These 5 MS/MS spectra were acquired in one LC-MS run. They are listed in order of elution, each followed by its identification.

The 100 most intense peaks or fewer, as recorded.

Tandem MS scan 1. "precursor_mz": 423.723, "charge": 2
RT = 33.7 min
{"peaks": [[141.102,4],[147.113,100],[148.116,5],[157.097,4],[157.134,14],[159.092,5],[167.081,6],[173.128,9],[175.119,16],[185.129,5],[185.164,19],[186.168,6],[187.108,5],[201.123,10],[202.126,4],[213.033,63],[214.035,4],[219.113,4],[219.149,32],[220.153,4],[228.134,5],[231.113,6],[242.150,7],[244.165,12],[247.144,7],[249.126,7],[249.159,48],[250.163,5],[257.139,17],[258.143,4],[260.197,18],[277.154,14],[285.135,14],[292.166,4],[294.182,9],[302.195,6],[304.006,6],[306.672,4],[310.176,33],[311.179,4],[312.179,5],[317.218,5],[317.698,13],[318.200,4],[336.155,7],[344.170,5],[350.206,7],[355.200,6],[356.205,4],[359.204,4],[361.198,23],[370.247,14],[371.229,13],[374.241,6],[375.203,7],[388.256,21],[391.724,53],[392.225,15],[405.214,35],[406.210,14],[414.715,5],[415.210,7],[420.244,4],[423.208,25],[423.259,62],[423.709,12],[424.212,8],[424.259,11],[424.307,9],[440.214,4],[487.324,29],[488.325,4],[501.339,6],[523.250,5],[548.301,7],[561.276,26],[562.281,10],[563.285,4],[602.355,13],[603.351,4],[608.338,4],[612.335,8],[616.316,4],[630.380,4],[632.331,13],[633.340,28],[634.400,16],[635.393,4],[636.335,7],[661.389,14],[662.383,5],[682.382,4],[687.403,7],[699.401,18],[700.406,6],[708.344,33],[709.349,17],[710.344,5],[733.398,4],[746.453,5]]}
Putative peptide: M(+15.99)PDINIK
Conf.: 99%
Calculated mass: 845.4317 Da
What each peak is: y1 at 147.113, y1 iso1 at 148.116, y4^2 at 244.165, y2 at 260.197, y6^2 at 350.206, y3 at 374.241, precursor-64^2 at 391.724, precursor-64^2 iso1 at 392.225, precursor-18^2 at 414.715, precursor-17^2 at 415.210, y4 at 487.324, y4 iso1 at 488.325, b5-64 at 523.250, y5 at 602.355, b6-64 at 636.335, y6-17 at 682.382, y6 at 699.401, y6 iso1 at 700.406

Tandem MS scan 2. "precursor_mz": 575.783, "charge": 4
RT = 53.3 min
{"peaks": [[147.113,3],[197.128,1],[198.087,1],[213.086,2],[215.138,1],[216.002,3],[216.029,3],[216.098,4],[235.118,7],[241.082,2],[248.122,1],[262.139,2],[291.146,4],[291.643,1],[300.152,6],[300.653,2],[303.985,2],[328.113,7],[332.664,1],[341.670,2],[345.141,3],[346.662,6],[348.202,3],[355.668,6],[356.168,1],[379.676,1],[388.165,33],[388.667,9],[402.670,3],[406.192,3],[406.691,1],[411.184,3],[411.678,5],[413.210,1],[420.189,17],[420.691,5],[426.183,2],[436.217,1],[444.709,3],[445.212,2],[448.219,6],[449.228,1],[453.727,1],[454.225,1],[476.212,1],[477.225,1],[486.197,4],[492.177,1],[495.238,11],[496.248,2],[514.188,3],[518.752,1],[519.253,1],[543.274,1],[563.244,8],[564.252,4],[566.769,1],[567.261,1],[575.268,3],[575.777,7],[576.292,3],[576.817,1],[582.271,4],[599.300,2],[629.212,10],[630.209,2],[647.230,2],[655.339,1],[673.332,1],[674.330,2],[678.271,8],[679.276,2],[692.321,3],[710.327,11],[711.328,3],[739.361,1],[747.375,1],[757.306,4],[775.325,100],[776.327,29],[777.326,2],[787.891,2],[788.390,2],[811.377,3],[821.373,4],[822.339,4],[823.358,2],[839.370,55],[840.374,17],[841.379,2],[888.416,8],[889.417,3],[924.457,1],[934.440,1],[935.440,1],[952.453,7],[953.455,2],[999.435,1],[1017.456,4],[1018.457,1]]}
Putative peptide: TPISDDPPDTQEIHVIEHEK
Conf.: 90%
Calculated mass: 2299.0968 Da
What each peak is: y1 at 147.113, y3 at 413.210, b5-18 at 496.248, precursor^4 at 575.777, y5 at 655.339, y11-17^2 at 673.332, y12^2 at 739.361, y13^2 at 787.891, y13^2 iso1 at 788.390, b17-18^2 at 935.440

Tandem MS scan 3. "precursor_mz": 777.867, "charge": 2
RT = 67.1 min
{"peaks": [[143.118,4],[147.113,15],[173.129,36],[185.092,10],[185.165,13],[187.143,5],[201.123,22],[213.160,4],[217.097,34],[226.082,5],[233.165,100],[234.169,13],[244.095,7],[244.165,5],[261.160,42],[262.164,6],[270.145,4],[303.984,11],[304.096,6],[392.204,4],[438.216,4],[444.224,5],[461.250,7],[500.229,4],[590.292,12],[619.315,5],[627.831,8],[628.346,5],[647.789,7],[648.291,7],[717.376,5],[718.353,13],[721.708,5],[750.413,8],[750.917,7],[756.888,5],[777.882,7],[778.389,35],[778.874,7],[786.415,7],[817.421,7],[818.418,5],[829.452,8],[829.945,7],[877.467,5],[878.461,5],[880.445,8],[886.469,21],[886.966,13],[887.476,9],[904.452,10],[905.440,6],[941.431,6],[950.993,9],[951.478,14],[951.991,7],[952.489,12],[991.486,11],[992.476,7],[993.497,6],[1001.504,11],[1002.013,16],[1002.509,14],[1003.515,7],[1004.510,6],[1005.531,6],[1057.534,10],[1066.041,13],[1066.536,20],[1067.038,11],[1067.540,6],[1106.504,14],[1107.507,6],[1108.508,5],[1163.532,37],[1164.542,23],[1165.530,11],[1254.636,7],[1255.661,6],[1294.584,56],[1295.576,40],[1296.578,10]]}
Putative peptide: FIMGDSSVQEQWK
Conf.: 99%
Calculated mass: 1553.7184 Da
What each peak is: y1 at 147.113, a2 at 233.165, a2 iso1 at 234.169, b2 at 261.160, b2 iso1 at 262.164, int(MGD) at 304.096, b3 at 392.204, y3-17 at 444.224, y3 at 461.250, y4 at 590.292, y11^2 at 647.789, y11^2 iso1 at 648.291, y5 at 718.353, y6 at 817.421, y6 iso1 at 818.418, y7 at 904.452, y8 at 991.486, y9 at 1106.504, y9 iso1 at 1107.507, y9 iso2 at 1108.508, y10 at 1163.532, y10 iso1 at 1164.542, y11 at 1294.584, y11 iso1 at 1295.576, y11 iso2 at 1296.578

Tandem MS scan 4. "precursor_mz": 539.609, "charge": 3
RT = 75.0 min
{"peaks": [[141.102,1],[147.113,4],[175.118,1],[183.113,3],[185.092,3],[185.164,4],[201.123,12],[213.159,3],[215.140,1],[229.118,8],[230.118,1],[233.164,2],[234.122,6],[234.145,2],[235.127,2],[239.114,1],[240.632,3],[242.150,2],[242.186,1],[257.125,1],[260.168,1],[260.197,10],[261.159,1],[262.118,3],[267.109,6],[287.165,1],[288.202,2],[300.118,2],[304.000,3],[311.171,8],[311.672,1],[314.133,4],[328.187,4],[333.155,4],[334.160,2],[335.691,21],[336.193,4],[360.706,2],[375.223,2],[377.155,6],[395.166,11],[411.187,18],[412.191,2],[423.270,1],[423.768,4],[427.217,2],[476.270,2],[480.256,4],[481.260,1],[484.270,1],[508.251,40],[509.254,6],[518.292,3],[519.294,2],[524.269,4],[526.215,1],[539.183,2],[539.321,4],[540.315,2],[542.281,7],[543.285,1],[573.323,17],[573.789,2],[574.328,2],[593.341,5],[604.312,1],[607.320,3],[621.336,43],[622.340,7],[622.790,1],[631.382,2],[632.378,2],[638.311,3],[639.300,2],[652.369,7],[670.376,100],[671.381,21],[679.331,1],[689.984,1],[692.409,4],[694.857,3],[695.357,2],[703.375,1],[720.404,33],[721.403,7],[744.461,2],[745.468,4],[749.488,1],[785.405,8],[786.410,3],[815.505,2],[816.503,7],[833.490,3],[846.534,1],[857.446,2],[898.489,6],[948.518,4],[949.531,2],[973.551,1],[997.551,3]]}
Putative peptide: DILEDAIDNRLDSK
Conf.: 90%
Calculated mass: 1615.8053 Da
What each peak is: y1 at 147.113, a2 at 201.123, b2 at 229.118, y2 at 234.145, y10^2 at 573.789, y11^2 at 638.311, b6-18 at 639.300, y12^2 at 694.857, y12^2 iso1 at 695.357
Likely also present: HEQILVLDPPTDLK, 3+, precursor 539.97. Ions: y2 at 260.197, b2 at 267.109, y3 at 375.223, b3 at 395.166, y4 at 476.270, b4 at 508.251, y5 at 573.323, b5 at 621.336, y6 at 670.376, b6 at 720.404, y7 at 785.405, b7 at 833.490, y8 at 898.489, b8 at 948.518, y9 at 997.551

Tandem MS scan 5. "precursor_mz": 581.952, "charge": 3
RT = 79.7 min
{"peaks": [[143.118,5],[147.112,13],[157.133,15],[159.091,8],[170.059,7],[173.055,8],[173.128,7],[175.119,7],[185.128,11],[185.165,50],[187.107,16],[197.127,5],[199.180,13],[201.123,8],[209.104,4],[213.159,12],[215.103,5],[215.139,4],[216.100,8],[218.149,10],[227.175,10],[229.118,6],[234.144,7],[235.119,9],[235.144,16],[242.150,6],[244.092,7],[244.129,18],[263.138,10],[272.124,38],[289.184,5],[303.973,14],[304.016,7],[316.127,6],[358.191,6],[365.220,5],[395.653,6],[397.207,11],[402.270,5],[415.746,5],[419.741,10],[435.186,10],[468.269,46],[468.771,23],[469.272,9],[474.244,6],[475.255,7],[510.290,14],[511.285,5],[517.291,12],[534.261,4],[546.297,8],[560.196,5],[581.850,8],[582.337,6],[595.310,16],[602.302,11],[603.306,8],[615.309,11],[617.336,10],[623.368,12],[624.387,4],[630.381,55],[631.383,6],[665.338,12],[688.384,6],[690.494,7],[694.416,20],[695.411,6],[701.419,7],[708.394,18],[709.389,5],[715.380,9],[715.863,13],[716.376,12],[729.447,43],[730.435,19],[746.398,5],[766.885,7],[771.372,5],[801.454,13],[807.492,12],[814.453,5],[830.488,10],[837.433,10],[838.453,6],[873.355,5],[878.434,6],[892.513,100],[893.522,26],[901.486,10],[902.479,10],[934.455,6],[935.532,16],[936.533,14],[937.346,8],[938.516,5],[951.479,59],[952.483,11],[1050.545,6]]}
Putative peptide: AHM(+15.99)GM(+15.99)FTELAILYSK
Conf.: 90%
Calculated mass: 1742.8372 Da
What each peak is: y1 at 147.112, b2 at 209.104, y2 at 234.144, b7-18^2 at 395.653, y3 at 397.207, y4 at 510.290, b5 at 560.196, y5 at 623.368, y6 at 694.416, y7 at 807.492, b8-64 at 873.355, b8 at 937.346
Likely also present: DGVYVLDLAAK, 2+, precursor 582.32. Ions: b2 at 173.055, y2 at 218.149, b3 at 272.124, y3 at 289.184, y4 at 402.270, b4 at 435.186, y6 at 630.381, y7 at 729.447, y8 at 892.513

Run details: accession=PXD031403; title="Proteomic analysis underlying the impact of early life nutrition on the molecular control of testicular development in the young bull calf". Species sampled: Bos taurus. Holstein bull calves were fed a high or moderate plane of nutrition for the first 12 weeks of life. Testes parenchyma proteomes were compared to see how early life nutrition affects testicular development. Experimental condition: material: testes parenchyma. The proteins had been digested by trypsin. Acquisition: HCD on Q Exactive.